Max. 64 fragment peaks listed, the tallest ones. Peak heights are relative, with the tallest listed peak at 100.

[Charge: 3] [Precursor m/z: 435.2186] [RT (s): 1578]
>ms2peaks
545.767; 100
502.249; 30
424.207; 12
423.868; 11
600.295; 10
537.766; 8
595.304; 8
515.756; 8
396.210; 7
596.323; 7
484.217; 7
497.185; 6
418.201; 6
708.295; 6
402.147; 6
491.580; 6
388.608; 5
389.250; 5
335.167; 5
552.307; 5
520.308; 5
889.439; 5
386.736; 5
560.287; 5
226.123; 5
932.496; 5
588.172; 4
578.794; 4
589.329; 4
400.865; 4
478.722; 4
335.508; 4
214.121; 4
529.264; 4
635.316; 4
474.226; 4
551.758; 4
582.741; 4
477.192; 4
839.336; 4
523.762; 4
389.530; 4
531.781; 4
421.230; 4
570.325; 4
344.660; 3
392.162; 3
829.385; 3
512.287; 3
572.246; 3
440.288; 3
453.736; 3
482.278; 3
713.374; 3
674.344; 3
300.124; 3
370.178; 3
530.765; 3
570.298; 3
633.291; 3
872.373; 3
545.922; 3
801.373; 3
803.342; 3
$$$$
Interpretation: NVSPDRDMTIR (99%)
Modifications: none; Molecular formula: C52H90N18O19S; Calculated mass: 1302.6350 Da; Precursor error: -0.8 ppm; Matched intensity: 41%; Bonds covered: 7 of 10; Precursor neutral mass: 1302.634 Da; Residues the ladder does not order: D7-M8, T9-R11
Peak identities: 389.250: y3 +TIR; 635.316: y5 +DM; 396.210: y6^2+ +R; 453.736: y7^2+ +D; 502.249: y8^2+ +P; 545.767: y9^2+ +S; 595.304: y10^2+ +V; 214.121: b2 +NV; 335.167: b6^2+; 484.217: internal-PDRD

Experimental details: The sample was prepared from Phocaeicola dorei CL02T00C15. Sample details: strain: CL02T00C15; medium: SAB+ broth. Digestion: trypsin. Instrument used: timsTOF Pro.